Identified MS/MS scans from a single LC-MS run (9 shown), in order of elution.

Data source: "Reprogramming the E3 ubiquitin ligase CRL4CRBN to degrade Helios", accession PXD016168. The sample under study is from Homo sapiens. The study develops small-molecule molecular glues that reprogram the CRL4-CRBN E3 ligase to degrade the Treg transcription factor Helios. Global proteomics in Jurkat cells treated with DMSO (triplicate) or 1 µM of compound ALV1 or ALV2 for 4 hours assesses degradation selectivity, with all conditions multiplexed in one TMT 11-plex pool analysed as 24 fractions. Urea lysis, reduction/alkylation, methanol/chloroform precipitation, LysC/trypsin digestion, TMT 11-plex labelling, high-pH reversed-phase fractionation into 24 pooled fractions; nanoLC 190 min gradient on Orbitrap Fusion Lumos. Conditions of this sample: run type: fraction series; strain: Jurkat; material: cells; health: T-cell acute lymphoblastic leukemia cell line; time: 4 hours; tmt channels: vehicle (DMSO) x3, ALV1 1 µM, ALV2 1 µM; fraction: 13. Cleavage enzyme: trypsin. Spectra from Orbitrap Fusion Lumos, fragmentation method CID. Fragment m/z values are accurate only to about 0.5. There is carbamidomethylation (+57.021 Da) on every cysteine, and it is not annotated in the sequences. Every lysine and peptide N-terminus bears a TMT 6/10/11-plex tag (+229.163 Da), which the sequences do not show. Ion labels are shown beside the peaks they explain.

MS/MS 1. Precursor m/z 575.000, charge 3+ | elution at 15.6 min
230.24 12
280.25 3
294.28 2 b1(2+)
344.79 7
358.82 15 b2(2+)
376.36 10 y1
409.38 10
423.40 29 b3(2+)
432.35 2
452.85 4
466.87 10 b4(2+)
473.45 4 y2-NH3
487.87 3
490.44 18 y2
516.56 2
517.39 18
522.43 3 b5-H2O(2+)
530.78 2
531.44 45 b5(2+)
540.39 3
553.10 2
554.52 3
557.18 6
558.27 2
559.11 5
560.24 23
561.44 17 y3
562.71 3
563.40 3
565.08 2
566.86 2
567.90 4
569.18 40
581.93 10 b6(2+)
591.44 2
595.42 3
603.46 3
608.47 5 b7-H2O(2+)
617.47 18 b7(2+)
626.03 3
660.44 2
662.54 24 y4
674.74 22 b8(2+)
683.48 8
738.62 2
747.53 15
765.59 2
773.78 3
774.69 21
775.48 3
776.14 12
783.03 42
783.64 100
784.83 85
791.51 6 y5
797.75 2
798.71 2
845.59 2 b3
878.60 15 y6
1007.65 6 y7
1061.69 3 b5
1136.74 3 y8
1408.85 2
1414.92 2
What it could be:
1) KEESETANK (prob. 0.99)
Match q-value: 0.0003 | Taxon: Homo sapiens | Precursor neutral mass: 1721.978 Da

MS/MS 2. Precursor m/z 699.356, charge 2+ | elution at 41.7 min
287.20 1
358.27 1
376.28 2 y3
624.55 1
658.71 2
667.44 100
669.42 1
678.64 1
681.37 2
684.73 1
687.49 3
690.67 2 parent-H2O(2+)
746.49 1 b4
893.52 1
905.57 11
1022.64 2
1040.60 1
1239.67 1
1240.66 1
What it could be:
1) QFQLM[Oxidation]ENSR (prob. 0.90)
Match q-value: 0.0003 | Taxon: Homo sapiens | Precursor neutral mass: 1396.697 Da

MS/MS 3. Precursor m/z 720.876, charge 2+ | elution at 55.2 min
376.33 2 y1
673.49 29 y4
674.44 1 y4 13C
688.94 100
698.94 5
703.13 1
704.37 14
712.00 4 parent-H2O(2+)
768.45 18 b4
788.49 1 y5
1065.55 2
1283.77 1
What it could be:
1) EM[Oxidation]FDPAEK (prob. 0.90)
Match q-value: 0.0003 | Taxon: Homo sapiens | Precursor neutral mass: 1439.737 Da

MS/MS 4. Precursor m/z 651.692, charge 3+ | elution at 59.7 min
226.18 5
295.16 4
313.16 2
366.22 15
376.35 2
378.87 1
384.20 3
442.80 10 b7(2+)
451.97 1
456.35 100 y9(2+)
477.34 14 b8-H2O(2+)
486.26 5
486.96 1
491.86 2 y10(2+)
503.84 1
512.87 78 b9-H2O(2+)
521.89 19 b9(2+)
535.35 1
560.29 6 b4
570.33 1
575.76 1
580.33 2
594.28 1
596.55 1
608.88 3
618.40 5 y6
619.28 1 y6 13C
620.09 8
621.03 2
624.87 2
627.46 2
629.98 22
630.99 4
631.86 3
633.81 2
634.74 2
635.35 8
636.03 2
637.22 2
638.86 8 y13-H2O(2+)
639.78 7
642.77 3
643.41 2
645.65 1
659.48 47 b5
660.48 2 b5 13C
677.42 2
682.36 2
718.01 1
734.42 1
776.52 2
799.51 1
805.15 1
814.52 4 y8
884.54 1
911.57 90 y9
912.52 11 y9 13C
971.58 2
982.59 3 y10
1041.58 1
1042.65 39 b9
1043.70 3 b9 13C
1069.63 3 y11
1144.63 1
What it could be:
1) SSGVVPQSAPPVPTASSR (prob. 0.90)
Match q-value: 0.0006 | Taxon: Homo sapiens | Precursor neutral mass: 1952.054 Da

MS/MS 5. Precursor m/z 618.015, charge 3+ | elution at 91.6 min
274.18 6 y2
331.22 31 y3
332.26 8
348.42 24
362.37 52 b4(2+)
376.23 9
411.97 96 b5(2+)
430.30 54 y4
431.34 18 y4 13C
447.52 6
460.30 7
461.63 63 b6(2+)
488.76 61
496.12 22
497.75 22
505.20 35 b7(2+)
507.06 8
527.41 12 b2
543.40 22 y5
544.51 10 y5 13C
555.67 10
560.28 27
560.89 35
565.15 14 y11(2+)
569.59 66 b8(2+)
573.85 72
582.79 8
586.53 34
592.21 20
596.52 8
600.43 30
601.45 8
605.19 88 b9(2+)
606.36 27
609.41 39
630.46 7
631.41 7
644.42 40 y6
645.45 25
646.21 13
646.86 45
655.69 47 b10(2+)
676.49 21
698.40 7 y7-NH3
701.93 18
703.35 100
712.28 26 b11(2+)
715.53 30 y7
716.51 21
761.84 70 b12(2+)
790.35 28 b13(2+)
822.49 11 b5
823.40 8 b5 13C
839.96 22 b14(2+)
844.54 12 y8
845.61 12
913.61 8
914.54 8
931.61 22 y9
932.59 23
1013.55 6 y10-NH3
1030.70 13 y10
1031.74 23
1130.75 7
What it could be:
1) HCPVVVSEATIVGVR (prob. 0.99)
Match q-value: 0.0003 | Taxon: Homo sapiens | Precursor neutral mass: 1851.023 Da

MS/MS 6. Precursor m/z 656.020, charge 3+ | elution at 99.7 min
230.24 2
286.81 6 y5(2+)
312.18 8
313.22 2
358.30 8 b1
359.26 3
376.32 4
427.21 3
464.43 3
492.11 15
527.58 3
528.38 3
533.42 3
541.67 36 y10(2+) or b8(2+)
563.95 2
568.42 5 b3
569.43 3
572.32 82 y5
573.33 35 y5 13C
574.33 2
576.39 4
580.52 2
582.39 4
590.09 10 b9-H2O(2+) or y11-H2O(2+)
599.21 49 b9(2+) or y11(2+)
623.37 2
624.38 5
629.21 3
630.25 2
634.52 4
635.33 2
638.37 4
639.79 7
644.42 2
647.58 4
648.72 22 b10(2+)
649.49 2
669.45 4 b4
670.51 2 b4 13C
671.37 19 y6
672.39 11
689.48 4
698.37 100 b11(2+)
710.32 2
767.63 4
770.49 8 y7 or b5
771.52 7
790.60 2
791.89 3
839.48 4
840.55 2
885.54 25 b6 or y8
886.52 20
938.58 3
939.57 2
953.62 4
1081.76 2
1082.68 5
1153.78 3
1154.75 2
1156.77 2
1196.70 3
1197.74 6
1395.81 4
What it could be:
1) QPLTTDPVDVVPQDGR (prob. 0.99)
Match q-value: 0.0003 | Taxon: Homo sapiens | Precursor neutral mass: 1965.038 Da

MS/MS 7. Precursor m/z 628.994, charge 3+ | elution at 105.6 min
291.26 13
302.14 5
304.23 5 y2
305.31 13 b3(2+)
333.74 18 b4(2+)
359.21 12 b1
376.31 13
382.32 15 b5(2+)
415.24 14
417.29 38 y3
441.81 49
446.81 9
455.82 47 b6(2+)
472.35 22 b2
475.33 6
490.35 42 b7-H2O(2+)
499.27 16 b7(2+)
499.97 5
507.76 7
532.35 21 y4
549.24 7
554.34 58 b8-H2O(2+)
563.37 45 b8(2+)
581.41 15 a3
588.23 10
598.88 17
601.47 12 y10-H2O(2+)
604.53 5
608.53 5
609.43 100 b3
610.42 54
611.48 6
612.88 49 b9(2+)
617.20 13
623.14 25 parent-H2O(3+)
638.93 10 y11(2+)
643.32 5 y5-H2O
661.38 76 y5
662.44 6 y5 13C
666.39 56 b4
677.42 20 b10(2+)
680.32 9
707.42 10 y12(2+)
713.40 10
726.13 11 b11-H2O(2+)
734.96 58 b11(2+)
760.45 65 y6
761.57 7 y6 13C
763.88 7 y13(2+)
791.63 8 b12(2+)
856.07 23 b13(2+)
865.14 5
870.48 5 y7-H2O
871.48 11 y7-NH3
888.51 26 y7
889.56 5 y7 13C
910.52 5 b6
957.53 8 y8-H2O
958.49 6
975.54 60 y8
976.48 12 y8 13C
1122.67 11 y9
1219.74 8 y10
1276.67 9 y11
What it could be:
1) ELHGPFSQVEDLER (prob. 0.99)
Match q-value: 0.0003 | Taxon: Homo sapiens | Precursor neutral mass: 1883.960 Da

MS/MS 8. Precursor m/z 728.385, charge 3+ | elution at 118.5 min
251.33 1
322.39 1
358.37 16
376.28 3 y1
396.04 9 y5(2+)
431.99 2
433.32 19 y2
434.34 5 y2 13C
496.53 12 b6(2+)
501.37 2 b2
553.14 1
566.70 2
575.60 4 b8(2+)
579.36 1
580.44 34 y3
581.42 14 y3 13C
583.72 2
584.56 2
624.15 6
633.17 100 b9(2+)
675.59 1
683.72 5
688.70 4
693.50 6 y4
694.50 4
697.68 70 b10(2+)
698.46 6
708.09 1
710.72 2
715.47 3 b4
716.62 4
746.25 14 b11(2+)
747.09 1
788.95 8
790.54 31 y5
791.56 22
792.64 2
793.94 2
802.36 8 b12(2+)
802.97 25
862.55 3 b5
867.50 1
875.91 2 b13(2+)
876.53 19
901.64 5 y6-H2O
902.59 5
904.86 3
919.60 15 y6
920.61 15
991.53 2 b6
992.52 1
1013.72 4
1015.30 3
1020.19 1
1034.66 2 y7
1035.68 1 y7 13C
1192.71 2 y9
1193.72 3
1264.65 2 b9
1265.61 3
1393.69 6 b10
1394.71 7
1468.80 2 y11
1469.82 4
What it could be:
1) RDVDFEGTDEPIFGK (prob. 0.99)
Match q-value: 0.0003 | Taxon: Homo sapiens | Precursor neutral mass: 2182.133 Da

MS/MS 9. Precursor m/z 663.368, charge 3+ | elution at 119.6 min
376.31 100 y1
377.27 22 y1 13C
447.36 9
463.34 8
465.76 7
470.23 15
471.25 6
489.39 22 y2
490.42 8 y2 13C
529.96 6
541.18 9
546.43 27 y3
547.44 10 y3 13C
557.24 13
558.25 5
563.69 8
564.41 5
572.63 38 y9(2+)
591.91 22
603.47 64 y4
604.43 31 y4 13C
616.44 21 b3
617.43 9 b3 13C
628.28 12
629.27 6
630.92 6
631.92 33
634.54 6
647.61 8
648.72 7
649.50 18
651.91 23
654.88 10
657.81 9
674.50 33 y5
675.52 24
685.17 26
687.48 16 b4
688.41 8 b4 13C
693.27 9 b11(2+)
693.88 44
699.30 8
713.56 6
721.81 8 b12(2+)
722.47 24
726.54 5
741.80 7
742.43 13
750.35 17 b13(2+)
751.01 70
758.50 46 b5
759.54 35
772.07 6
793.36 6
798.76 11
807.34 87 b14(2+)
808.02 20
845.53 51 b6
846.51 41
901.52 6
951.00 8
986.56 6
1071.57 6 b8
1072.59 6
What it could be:
1) CLLAASPENEAGGLK (prob. 0.99)
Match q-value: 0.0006 | Taxon: Homo sapiens | Precursor neutral mass: 1987.082 Da